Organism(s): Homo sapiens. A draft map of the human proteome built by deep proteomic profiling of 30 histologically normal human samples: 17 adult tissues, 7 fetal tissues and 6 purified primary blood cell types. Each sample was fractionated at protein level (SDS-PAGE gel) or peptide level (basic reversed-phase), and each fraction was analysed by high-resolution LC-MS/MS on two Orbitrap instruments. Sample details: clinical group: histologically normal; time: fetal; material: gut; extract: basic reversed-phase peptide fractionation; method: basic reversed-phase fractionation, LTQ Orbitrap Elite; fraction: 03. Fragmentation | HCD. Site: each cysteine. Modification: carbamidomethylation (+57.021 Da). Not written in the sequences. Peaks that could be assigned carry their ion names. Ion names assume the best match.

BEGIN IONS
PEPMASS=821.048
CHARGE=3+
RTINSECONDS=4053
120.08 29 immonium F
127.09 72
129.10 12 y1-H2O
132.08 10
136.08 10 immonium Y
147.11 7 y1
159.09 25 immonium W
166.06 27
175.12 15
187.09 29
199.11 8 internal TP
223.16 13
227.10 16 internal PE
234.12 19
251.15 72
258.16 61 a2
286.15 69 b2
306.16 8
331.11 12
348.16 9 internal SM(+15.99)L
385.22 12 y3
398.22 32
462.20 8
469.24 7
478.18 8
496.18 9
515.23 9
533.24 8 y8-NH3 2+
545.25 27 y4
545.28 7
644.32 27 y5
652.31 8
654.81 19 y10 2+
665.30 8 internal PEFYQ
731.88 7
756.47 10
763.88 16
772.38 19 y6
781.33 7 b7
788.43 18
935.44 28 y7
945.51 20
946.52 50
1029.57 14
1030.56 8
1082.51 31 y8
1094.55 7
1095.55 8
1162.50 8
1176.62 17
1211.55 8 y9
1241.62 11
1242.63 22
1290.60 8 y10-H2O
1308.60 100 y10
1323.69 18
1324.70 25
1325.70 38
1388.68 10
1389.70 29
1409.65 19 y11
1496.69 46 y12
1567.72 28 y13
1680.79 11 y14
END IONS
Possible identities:
1) VWFGGSM(+15.99)LASTPEFYQVCHTK, probability 0.99
Modifications: oxidation on M7
Explained intensity: 48%
Protein match: Actin-related protein 3 (ACTR3, P61158)
Precursor neutral mass: 2460.122 Da
Residues the ladder does not order: V1-W2, F3-M7, H19-T20